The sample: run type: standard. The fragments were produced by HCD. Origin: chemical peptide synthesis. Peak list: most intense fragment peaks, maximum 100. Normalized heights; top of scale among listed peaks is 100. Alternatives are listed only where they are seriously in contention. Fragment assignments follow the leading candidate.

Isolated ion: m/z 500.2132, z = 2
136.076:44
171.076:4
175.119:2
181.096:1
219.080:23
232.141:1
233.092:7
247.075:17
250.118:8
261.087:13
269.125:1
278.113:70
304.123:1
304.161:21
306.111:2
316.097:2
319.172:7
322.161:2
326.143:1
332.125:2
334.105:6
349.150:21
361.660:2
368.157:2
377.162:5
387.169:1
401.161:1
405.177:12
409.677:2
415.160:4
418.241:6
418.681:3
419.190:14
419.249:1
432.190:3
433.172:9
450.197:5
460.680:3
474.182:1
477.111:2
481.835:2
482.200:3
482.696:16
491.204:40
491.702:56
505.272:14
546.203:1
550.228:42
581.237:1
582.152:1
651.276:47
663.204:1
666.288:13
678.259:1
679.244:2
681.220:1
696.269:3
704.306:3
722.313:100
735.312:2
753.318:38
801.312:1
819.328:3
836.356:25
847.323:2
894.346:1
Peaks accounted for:
| m/z | ion |
|---|---|
| 175.119 | y1 |
| 304.161 | y2 |
| 419.190 | y3 |
| 550.228 | y4 |
| 651.276 | y5 |
| 326.143 | y5^2+ |
| 722.313 | y6 |
| 361.660 | y6^2+ |
| 836.356 | y7 |
| 418.681 | y7^2+ |
| 278.113 | b2 |
| 349.150 | b3 |
| 450.197 | b4 |
| 581.237 | b5 |
| 696.269 | b6 |
| 704.306 | y6-H2O |
| 819.328 | y7-NH3 |
| 409.677 | y7-H2O^2+ |
| 261.087 | b2-NH3 |
| 332.125 | b3-NH3 |
| 432.190 | b4-H2O |
| 433.172 | b4-NH3 |
| 678.259 | b6-H2O |
| 679.244 | b6-NH3 |
| 250.118 | a2 |
| 491.204 | parent-H2O^2+ |
| 491.702 | parent-NH3^2+ |
| 219.080 | int. MD-CO |
| 247.075 | int. MD |
| 136.076 | imm Y |
Likeliest peptide: YNATMDER (confident)
Formula: C40H62N12O16S
Theoretical neutral mass: 998.4127 Da
Mass error: -0.9 ppm
Matched intensity: 77%
Bonds covered: 7 of 7
Neutral mass: 998.412 Da